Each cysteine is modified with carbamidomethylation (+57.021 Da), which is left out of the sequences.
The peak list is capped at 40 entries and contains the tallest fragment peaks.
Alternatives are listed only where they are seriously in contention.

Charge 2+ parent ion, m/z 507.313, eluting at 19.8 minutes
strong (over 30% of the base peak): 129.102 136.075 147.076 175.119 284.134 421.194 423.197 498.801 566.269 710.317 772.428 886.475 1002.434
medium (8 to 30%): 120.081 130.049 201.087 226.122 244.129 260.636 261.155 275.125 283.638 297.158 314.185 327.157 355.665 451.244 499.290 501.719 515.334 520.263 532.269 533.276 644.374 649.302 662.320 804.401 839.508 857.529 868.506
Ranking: {"KLQEALRR": "strong, 85%", "KLEQLARR": "very weak, 10%"}
More than one sequence is compatible with the scan.
Modified residues: none | Matched intensity: 20% | Bonds covered: 4 of 7 | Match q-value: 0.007 | Protein: Plectin (PLEC, Q15149) | Residues: 877-884 | Protein's organism: Homo sapiens
Assigned peaks under the best match: 175.119 -> y1, 314.185 -> y5-NH3^2, 498.801 -> prec-NH3^2, 499.290 -> b4, 515.334 -> y4, 644.374 -> y5, 772.428 -> y6, 839.508 -> b7, 868.506 -> y7-NH3

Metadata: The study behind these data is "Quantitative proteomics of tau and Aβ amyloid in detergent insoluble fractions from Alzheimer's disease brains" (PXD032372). This sample is of Homo sapiens origin. Experimental condition: material: frontal cortex; clinical group: Alzheimer's disease. Peptides were produced with Lys-N as the protease. The instrument in this experiment was Orbitrap Eclipse; ions were fragmented by HCD.